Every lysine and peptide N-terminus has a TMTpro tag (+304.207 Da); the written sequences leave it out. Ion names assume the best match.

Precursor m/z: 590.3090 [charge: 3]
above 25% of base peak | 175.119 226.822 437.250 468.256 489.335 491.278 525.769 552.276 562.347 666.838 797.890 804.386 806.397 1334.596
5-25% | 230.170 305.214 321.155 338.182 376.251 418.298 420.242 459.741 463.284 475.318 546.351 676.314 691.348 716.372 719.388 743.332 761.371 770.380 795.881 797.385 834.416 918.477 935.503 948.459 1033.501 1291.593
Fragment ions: 175.119 is y1+ | 305.214 is whole tag | 321.155 is y2-NH3+ | 338.182 is y2+ | 418.298 is b1+ | 437.250 is y3+ | 459.741 is y7-NH3++ | 468.256 is y7++ | 475.318 is b2+ | 525.769 is y8++ | 552.276 is y4+ | 562.347 is a3+ | 666.838 is b9++ | 676.314 is y11++ | 691.348 is y5-NH3+ | 716.372 is b10++ | 719.388 is b4+ | 834.416 is b5+ | 918.477 is y7-NH3+ | 935.503 is y7+ | 948.459 is b6+ | 1033.501 is y8-NH3+ | 1334.596 is y11-NH3+
Peptide: IGDEDNLRDVYR, 0.99
Theoretical neutral mass: 1767.9076 Da
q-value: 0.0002
Neutral mass: 1767.905 Da
Order taken from the database: D3-E4, L7-R8

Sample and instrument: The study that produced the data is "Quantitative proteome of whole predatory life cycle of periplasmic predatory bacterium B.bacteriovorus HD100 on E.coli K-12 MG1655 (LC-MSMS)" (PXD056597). Sample source (organism): Bdellovibrio bacteriovorus HD100. Sample details: strain: HD100 and K-12 MG1655; material: cell pellet; genotype: wild type; medium: Ca/HEPES buffer. Digestion: trypsin. Instrument: Orbitrap Fusion Lumos.